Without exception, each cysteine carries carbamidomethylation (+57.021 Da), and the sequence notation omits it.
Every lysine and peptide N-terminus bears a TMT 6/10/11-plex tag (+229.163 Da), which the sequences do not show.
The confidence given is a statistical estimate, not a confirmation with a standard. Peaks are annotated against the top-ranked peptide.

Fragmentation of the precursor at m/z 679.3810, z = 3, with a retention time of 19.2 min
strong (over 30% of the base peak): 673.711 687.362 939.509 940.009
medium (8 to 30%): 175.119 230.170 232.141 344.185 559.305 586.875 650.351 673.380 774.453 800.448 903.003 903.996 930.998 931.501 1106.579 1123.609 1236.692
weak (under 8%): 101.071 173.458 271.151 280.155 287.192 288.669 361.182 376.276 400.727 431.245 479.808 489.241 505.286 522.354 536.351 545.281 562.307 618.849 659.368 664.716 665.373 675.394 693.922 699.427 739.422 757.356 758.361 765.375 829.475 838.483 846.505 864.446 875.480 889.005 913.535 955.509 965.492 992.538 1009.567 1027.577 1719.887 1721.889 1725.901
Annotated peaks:
y1 +R 175.119
y2 +G 232.141
y3 +E 361.182
y4 +Q 489.241
y5 +K 846.505
y6 +Y 1009.567
y6(2+) 505.286
y7 +N 1123.609
y7(2+) 562.307
y8 +L 1236.692
y8(2+) 618.849
y9(2+) +L 675.394
y10(2+) +Q 739.422
y13(2+) +GSQ 875.480
b1 +G 287.192
b3 +GS 431.245
b4 +Q 559.305
b5 +Q 687.362
b6 +L 800.448
b7 +L 913.535
b8 +N 1027.577
b10(2+) +YK 774.453
b11(2+) +Q 838.483
b12(2+) +E 903.003
y5-NH3 829.475
y6-NH3 992.538
y7-NH3 1106.579
a5 659.368
parent-H2O(3+) 673.380
parent-NH3(3+) 673.711
immonium Q 101.071
cleaved tag 230.170
Match: GGSQQLLNYKQEGR
How sure: 0.99
Other candidates: none found
Mods: only the fixed ones | Elemental formula: C82[13C]8H148N24[15N]2O27 | Calculated monoisotopic mass: 2035.1216 Da | Precursor error: -0.2 ppm | Explained intensity: 49% | Cleavages seen: 12 of 13 | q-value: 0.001 | Organism: Homo sapiens | Observed mass: 2035.121 Da | Stretches of unproven order: G2-S3

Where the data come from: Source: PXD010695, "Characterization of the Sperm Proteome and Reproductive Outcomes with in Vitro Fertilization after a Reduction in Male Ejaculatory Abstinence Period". The sample analysed here came from Homo sapiens. Experimental condition: material: sperm from semen; clinical group: normal. Proteins were proteolysed with trypsin. Data were collected with HCD fragmentation on Orbitrap Fusion.